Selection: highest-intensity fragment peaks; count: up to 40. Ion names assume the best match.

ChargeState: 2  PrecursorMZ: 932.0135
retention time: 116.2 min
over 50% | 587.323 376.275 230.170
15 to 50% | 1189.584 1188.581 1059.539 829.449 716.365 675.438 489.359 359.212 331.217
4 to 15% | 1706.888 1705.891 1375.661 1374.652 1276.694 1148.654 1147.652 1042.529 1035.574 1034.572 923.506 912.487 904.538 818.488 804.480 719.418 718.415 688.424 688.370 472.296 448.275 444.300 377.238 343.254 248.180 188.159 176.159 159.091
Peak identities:
376.28	y1 +K(tmt)
489.36	y2 +L
675.44	y3 +W
804.48	y4 +E
1034.57	y6 +TE
1147.65	y7 +L
1276.69	y8 +E
359.21	b1 +(tmt)-E
472.30	b2 +L
587.32	b3 +D
716.37	b4 +E
829.45	b5 +L
1059.54	b7 +TE
1188.58	b8 +E
1374.65	b9 +W
912.49	b6-H2O
331.22	a1
444.30	a2
688.37	a4
159.09	imm. W
230.17	whole tag
1035.57	y6 13C
1148.65	y7 13C
1189.58	b8 13C
1375.66	b9 13C
Proposed sequence: (tmt)-ELDELTEEWLK(tmt) [99%]
Intensity explained: 84%; Bond coverage: 9 of 10; Species: Drosophila melanogaster; Precursor neutral mass: 1862.012 Da

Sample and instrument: Source species: Drosophila melanogaster. Sample conditions: run type: fraction series; strain: w1118; material: thorax (skeletal muscle), male; mixed conditions: age 1 week and 8 weeks; fraction: 7. The peptides result from digestion with trypsin. The spectra come from Orbitrap Fusion, and fragmentation was by HCD.